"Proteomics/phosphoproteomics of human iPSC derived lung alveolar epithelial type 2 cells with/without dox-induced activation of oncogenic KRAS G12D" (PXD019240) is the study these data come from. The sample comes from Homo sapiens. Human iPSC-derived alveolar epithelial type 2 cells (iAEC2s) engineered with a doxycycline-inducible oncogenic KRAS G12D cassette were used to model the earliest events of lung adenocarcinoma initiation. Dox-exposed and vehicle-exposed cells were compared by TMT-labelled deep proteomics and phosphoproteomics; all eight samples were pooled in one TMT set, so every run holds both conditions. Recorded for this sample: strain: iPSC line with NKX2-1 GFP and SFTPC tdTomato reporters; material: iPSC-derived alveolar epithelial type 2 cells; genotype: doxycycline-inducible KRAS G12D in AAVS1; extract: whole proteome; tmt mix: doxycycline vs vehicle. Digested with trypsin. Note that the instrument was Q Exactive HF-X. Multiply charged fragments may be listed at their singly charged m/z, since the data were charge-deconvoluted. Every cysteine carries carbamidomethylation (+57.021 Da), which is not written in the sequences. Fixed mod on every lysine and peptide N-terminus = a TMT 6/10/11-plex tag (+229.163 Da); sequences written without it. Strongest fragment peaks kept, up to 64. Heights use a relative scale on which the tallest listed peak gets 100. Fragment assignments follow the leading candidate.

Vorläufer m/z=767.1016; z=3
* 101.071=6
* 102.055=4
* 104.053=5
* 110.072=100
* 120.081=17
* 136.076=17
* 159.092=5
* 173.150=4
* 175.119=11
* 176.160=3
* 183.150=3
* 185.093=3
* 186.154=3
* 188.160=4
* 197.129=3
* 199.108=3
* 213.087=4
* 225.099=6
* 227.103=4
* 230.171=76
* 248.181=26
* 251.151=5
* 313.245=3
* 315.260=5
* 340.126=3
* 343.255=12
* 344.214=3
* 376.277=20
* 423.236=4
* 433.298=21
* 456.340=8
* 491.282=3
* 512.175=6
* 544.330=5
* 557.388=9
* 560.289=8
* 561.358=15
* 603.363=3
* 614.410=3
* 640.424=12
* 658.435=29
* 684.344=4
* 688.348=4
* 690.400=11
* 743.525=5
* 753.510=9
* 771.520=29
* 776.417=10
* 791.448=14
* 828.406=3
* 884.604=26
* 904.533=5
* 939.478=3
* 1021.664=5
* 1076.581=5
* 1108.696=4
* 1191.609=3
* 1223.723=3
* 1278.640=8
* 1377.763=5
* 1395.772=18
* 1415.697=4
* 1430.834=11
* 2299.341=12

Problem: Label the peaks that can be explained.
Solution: 110.072 is H immonium, 230.171 is cleaved tag, 658.435 is b4, 771.520 is b5, 884.604 is b6, 433.298 is y2, 376.277 is y1, 1395.772 is b11, 561.358 is y3, 791.448 is y5, 640.424 is b4-18, 343.255 is b1, 690.400 is y4, 753.510 is b5-18, 557.388 is b3, 456.340 is b2, 1278.640 is y10, 225.099 is int. HS, 101.071 is Q immonium, 904.533 is y6, 1076.581 is y8, 315.260 is a1, 251.151 is int. LH, 1377.763 is b11-18, 544.330 is y3-17, 743.525 is a5, 1021.664 is b7, 102.055 is E immonium, 1108.696 is b8, 1415.697 is y11, 1191.609 is y9, 603.363 is b9-18^2, 1223.723 is b9, 340.126 is int. HSD

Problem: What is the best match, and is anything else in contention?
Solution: LLTTILHSDGDLTEQGK (99%)